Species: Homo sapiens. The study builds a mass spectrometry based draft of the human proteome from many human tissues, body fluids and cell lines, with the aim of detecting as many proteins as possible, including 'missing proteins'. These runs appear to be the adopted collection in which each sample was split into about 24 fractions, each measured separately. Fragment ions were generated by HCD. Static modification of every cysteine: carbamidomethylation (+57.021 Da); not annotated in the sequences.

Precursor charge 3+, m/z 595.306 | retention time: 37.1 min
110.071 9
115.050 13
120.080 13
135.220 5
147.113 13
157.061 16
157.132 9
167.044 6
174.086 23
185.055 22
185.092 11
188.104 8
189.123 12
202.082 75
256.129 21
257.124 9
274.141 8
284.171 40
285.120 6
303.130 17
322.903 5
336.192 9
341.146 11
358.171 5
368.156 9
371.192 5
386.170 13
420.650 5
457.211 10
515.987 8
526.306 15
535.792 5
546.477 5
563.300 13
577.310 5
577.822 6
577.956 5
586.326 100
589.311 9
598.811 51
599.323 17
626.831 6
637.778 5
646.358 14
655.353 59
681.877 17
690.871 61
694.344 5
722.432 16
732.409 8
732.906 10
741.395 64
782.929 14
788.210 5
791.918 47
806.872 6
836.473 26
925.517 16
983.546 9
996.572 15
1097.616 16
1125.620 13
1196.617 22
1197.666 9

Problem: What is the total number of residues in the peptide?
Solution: 16 residues.

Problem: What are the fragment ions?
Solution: 202.082: b2 | 741.395: y13^2 | 690.871: y12^2 | 655.353: y11^2 | 598.811: y10^2 | 791.918: y14^2 | 284.171: y2 | 174.086: a2 | 1196.617: y10 | 185.055: b2-NH3 | 256.129: int. TTA-H2O | 303.130: b3 | 386.170: b4-H2O | 147.113: y1 | 110.071: imm(H) | 274.141: int. TTA | 285.120: b3-H2O

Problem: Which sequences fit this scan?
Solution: SNTTAIAEAWARLDHK
P(correct): 99%

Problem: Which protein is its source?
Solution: Tubulin alpha-1A chain (TUBA1A, Q71U36), residues 379 to 394 (other genes whose proteins hold it: 5).

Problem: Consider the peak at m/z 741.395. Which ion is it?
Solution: m/z 741.395 is identified as y13^2, representing the last 13 residues (TAIAEAWARLDHK), charge 2+.